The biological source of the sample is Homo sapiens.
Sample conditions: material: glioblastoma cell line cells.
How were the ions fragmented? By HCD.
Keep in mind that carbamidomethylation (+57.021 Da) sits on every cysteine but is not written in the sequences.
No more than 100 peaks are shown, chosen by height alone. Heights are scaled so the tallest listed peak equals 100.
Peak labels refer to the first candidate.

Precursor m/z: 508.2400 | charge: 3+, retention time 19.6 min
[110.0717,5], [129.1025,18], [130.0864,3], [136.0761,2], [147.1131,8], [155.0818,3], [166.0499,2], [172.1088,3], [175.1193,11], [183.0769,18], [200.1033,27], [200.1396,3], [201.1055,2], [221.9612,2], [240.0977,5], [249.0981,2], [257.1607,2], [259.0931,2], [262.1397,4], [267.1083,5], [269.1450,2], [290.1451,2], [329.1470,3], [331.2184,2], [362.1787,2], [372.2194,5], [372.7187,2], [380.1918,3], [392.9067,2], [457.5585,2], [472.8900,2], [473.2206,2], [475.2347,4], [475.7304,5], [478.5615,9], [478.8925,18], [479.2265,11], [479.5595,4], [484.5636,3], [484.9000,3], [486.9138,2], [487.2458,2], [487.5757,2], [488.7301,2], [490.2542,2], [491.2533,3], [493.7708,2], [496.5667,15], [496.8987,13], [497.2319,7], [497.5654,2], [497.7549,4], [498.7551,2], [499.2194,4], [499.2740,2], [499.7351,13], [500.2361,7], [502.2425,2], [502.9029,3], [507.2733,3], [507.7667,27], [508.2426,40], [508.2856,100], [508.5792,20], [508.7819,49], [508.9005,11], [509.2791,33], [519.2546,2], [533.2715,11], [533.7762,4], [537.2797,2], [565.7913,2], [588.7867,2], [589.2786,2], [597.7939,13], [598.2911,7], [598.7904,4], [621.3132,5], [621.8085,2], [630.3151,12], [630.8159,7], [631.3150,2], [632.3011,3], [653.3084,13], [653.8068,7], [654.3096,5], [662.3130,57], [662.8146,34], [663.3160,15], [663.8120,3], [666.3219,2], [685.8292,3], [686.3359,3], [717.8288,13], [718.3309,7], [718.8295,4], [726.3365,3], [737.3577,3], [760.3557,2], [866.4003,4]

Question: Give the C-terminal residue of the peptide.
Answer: K, that is, lysine.

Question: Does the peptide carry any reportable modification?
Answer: Yes. Modification entry: oxidation on M10.

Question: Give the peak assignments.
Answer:
ion	m/z
y1 +K	147.11
y4 +M[Oxidation]SR	537.28
y4^2	269.15
y5 +E	666.32
y6 +A	737.36
y7 +E	866.40
y8^2 +K	497.75
y9^2 +A	533.27
y10^2 +E	597.79
y11^2 +E	662.31
y12^2 +Q	726.34
y12^3	484.56
b2 +AQ	200.10
b3 +E	329.15
y1-H2O	129.10
y1-NH3	130.09
y10-CH4SO^2	565.79
y10-H2O^2	588.79
y10-NH3^2	589.28
y11-CH4SO^2	630.32
y11-H2O^2	653.31
y12-NH3^2	717.83
b2-NH3	183.08
a2	172.11
p-CH4SO^3	486.91
p-H2O^3	502.24
p^3	508.24
internal-AK	200.14
internal-EE	259.09
b2 isotope	201.11
y12^3 isotope	484.90
p-CH4SO^3 isotope	487.25
p-CH4SO^3 2nd isotope	487.58
p^3 isotope	508.58
y9^2 isotope	533.78
y10^2 isotope	598.29
y10^2 2nd isotope	598.79
y11-CH4SO^2 isotope	630.82
y11-CH4SO^2 2nd isotope	631.32
y11-H2O^2 isotope	653.81
y11-H2O^2 2nd isotope	654.31
y11^2 isotope	662.81
y11^2 2nd isotope	663.32
y11^2 3rd isotope	663.81
y12-NH3^2 isotope	718.33
y12-NH3^2 2nd isotope	718.83

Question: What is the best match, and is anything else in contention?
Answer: AQEEAKEAEM[Oxidation]SRK
Confidence in the match: 90%